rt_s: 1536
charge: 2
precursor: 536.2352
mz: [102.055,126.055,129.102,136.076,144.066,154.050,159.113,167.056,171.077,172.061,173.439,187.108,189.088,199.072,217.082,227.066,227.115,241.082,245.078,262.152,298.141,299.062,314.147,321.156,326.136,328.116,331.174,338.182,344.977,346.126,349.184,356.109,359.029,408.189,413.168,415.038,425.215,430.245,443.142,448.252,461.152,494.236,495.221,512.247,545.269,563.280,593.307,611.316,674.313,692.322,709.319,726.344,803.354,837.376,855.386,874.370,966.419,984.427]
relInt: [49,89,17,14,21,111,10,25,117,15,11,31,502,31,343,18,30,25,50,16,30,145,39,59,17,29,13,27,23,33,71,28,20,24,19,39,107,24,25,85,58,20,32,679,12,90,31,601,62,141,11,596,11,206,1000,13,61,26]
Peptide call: SEEDVSSRY
Match probability: 0.99
Molecular formula: C43H66N12O20; Matched intensity: 78%; Bonds covered: 7 of 8; Precursor neutral mass: 1070.456 Da; Order not fixed by the main ion series: R8-Y9
Ions assigned:
338.182 → y2
425.215 → y3
512.247 → y4
611.316 → y5
726.344 → y6
855.386 → y7
984.427 → y8
217.082 → b2
346.126 → b3
461.152 → b4
321.156 → y2-NH3
408.189 → y3-NH3
494.236 → y4-H2O
495.221 → y4-NH3
593.307 → y5-H2O
709.319 → y6-NH3
837.376 → y7-H2O
966.419 → y8-H2O
199.072 → b2-H2O
328.116 → b3-H2O
443.142 → b4-H2O
189.088 → a2
159.113 → internal VS-CO
187.108 → internal VS
227.066 → internal ED-H2O
245.078 → internal ED
331.174 → internal SSR
430.245 → internal VSSR
102.055 → imm. E
136.076 → imm. Y

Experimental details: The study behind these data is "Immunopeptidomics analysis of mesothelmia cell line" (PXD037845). Organism of origin: Homo sapiens. Measurement was carried out with no protease digestion. The instrument was Orbitrap Fusion.